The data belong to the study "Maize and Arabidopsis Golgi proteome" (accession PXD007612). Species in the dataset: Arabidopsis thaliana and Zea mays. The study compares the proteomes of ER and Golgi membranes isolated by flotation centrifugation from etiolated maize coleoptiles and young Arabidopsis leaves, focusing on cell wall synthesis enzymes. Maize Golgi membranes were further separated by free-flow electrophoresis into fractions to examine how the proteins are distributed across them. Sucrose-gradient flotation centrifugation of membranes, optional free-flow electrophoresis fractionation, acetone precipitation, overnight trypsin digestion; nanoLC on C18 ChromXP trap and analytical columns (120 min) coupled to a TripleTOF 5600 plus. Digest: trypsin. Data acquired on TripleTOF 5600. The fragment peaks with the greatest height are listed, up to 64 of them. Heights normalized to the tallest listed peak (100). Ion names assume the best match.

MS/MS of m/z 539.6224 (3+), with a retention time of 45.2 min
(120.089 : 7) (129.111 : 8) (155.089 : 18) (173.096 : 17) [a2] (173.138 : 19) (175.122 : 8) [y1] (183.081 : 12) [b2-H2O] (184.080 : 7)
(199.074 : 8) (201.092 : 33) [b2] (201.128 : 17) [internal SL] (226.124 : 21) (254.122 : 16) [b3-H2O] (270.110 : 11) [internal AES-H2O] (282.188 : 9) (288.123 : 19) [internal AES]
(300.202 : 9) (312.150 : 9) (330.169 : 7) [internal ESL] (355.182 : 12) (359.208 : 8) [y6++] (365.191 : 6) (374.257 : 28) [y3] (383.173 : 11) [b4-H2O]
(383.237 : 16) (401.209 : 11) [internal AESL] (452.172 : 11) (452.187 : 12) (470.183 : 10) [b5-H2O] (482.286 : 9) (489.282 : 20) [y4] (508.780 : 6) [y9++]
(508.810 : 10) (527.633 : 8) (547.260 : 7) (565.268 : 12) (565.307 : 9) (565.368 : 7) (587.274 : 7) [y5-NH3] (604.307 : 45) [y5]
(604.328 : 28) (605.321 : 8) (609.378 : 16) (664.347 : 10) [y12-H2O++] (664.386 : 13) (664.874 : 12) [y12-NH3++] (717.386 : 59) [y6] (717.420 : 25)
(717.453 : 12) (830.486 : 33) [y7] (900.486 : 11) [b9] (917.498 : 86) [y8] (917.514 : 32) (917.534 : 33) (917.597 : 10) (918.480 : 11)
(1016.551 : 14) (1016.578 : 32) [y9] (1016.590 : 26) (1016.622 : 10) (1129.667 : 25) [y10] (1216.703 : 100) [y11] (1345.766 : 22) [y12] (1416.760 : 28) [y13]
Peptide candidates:
1. EAAESLVSLLDDAKR: 99%
Formula: C68H117N19O26 | Calculated mass: 1615.8417 Da | Precursor mass error: +2.3 ppm | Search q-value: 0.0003